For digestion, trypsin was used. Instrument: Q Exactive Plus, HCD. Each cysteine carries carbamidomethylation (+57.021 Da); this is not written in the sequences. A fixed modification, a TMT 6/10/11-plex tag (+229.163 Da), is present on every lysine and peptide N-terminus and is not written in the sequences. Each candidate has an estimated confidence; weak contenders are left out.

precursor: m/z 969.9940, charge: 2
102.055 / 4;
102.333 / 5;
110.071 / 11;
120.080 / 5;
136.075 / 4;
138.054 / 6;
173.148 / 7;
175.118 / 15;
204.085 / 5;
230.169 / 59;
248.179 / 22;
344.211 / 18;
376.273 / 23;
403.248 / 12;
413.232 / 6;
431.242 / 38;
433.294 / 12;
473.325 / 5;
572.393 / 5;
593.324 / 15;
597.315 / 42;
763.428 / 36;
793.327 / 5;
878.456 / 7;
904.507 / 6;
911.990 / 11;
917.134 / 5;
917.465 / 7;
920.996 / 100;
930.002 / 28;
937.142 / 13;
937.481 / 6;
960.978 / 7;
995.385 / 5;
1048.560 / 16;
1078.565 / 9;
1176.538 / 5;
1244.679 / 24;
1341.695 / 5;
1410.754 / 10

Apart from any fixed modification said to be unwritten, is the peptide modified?
Yes. Mods: phosphorylation on S4.

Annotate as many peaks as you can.
y1+ +K at 376.273, y2+ +G at 433.294, y3+ +C at 593.324, y5+ +GI at 763.428, y6+ +D at 878.456, y8+ +GL at 1048.560, y10+ +PV at 1244.679, b1+ +N at 344.211, b2+ +S at 431.242, b9+ at 1176.538, y12-H3PO4+ at 1410.754, b2-H2O+ at 413.232, b4-H3PO4+ at 597.315, b9-H3PO4+ at 1078.565, a2+ at 403.248, precursor-H3PO4++ at 920.996, precursor-H2O++ at 960.978, intact tag at 230.169

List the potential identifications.
NSPS[+79.9663]PVGLDGICGK (high)

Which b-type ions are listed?
b1, b2 and b9.